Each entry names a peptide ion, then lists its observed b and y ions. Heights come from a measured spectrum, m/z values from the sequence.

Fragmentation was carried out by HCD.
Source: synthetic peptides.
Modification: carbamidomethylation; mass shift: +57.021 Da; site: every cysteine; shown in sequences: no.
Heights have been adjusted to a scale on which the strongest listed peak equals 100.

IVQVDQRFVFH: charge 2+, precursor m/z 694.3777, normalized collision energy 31
156.077:100 [y1]
213.160:22 [b2]
303.145:47 [y2]
341.218:30 [b3]
402.214:4 [y3]
417.224:5 [y6^2]
420.240:3 [b7^2]
440.287:2 [b4]
493.775:3 [b8^2]
524.272:3 [y8^2]
543.309:1 [b9^2]
549.282:3 [y4]
555.314:3 [b5]
588.301:46 [y9^2]
637.836:28 [y10^2]
705.383:4 [y5]
833.442:23 [y6]
839.473:4 [b7]
948.469:24 [y7]
986.542:5 [b8]
1047.537:25 [y8]
1085.610:26 [b9]
1175.596:30 [y9]
1232.679:38 [b10]
1274.664:3 [y10]

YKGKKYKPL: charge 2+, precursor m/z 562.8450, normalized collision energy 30
229.155:100 [y2]
292.166:35 [b2]
417.266:7 [y7^2]
448.771:9 [b7^2]
477.282:14 [b4]
481.313:41 [y8^2]
497.298:20 [b8^2]
605.377:23 [b5]
648.408:10 [y5]
768.440:14 [b6]
833.524:53 [y7]
896.535:52 [b7]

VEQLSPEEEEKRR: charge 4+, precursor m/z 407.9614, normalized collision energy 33
175.119:20 [y1]
229.118:17 [b2]
230.161:9 [y3^2]
294.682:4 [y4^2]
357.177:42 [b3]
358.184:25 [y8^3]
359.204:8 [y5^2]
423.725:27 [y6^2]
459.315:3 [y3]
470.261:8 [b4]
488.246:31 [y7^2]
536.773:100 [y8^2]
580.289:12 [y9^2]
588.358:1 [y4]
636.831:3 [y10^2]
717.400:1 [y5]
846.443:1 [y6]

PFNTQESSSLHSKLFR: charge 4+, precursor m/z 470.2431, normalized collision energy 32
175.119:20 [y1]
218.139:3 [y3^2]
245.128:22 [b2]
322.187:11 [y2]
325.703:3 [y5^2]
358.873:2 [y9^3]
359.171:36 [b3]
387.884:2 [y10^3]
394.232:41 [y6^2]
435.271:13 [y3]
450.774:14 [y7^2]
460.219:26 [b4]
494.290:40 [y8^2]
537.806:75 [y9^2]
581.322:100 [y10^2]
588.278:15 [b5]
645.844:50 [y11^2]
650.398:54 [y5]
717.320:4 [b6]
787.457:34 [y6]
852.423:4 [b15^2]
900.541:6 [y7]
987.573:3 [y8]

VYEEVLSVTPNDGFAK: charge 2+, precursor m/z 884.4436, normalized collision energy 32
147.113:7 [y1]
218.150:8 [y2]
263.139:35 [b2]
365.218:3 [y3]
392.182:23 [b3]
422.240:31 [y4]
521.224:49 [b4]
537.267:15 [y5]
620.293:13 [b5]
651.310:6 [y6]
733.377:3 [b6]
748.362:100 [y7]
820.409:3 [b7]
849.410:71 [y8]
948.479:26 [y9]
1035.510:63 [y10]
1148.595:44 [y11]
1247.663:9 [y12]
1376.706:4 [y13]
1505.748:3 [y14]

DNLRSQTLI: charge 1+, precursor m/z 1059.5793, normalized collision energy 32
230.077:18 [b2]
343.161:8 [b3]
346.234:2 [y3]
474.292:2 [y4]
499.262:25 [b4]
586.294:9 [b5]
714.353:5 [b6]
717.425:4 [y6]
815.401:5 [b7]
830.509:6 [y7]
928.485:13 [b8]
944.552:100 [y8]

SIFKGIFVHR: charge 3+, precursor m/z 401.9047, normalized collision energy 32
156.593:5 [y2^2]
175.119:35 [y1]
201.123:10 [b2]
206.127:3 [y3^2]
279.661:6 [y4^2]
312.178:43 [y2]
348.192:2 [b3]
364.714:4 [y6^2]
411.246:40 [y3]
428.761:26 [y7^2]
502.295:11 [y8^2]
515.298:4 [b9^2]
533.308:10 [b5]
558.315:49 [y4]
646.392:8 [b6]
671.399:10 [y5]
728.420:100 [y6]
793.461:2 [b7]
856.515:7 [y7]

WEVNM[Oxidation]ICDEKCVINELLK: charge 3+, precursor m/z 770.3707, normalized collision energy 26
147.113:12 [y1]
260.197:7 [y2]
316.129:57 [b2]
373.281:4 [y3]
415.198:10 [b3]
529.241:2 [b4]
558.826:3 [y9^2]
616.366:5 [y5]
623.347:12 [y10^2]
680.861:3 [y11^2]
729.451:13 [y6]
741.297:3 [b11^2]
760.876:16 [y12^2]
790.831:6 [b12^2]
817.418:21 [y13^2]
828.519:8 [y7]
890.936:10 [y14^2]
947.957:60 [y15^2]
988.550:10 [y8]
997.491:100 [y16^2]
1025.458:2 [b16^2]
1062.013:38 [y17^2]
1082.000:2 [b17^2]
1116.645:3 [y9]
1520.745:4 [y12]